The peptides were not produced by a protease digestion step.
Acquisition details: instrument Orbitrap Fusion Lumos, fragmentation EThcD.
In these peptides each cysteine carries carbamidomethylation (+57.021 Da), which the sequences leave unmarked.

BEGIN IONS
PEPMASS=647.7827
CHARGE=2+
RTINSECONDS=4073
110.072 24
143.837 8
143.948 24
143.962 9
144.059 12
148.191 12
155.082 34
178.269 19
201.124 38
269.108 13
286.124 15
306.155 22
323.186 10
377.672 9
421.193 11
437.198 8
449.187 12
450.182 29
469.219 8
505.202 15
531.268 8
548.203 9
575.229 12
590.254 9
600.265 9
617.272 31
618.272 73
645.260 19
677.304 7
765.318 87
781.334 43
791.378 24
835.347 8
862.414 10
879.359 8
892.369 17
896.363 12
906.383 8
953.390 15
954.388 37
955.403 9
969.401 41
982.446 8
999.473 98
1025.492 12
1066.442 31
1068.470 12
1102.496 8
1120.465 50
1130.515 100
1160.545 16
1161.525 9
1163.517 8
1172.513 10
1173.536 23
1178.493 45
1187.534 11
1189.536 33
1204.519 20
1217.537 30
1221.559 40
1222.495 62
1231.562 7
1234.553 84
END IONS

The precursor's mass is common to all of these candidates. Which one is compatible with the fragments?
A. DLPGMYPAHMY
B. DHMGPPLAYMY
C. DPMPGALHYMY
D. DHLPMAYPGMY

Option A, DLPGMYPAHMY. The number of matched b, y, c and z ions is 17 for A, 4 for B, 6 for C and 5 for D.

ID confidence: confident
Assigned peaks:
mz,ion
1130.515,c10
999.473,c9
765.318,z6
618.272,y5
781.334,y6
969.401,y8
201.124,a2
954.388,z8+1
155.082,int. PG
1066.442,y9
450.182,y3
791.378,c7
110.072,imm. H
306.155,int. PAH
953.390,z8
505.202,z4
286.124,int. PGM
269.108,int. HM
449.187,int. PGMY
896.363,z7
862.414,c8
469.219,int. YPAH
437.198,int. PAHM
531.268,c5
982.446,b9
1163.517,z10
677.304,b6